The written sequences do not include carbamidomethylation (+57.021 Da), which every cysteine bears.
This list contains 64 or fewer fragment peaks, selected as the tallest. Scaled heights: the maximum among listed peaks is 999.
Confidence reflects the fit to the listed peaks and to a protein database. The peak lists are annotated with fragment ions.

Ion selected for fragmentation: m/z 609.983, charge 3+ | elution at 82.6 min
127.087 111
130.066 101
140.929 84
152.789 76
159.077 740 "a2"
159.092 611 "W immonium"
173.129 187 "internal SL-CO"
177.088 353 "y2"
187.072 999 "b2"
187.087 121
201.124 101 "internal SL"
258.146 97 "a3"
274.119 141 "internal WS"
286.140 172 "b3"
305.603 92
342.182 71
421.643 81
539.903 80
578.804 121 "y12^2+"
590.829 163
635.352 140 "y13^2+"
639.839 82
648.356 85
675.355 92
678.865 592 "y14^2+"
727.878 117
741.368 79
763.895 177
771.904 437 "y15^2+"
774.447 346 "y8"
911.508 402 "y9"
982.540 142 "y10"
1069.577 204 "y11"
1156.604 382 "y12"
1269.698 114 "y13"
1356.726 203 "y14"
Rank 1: DAVWSLSSAHGRLLSASA
Est. probability: 0.99
Other contenders: -
Modified residues: none
Formula: C79H126N24O26
Calculated mass: 1826.9275 Da
Protein match: Striatin-3 (LOC113497250, A0A7E5VW16)
Location: 483-500
Precursor neutral mass: 1826.927 Da
Order taken from the database: D1-A2, G11-A16, S17-A18

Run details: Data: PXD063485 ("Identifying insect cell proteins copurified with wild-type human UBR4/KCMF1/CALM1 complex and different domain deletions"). The sample is from Trichoplusia ni. Sample conditions: strain: High Five cells; material: purified recombinant human UBR4/KCMF1/CALM1 complex with copurified insect proteins; extract: HisTrap affinity and size-exclusion purification. The enzyme used for digestion was Asp-N. How were the spectra acquired? On Orbitrap Exploris 480, using HCD.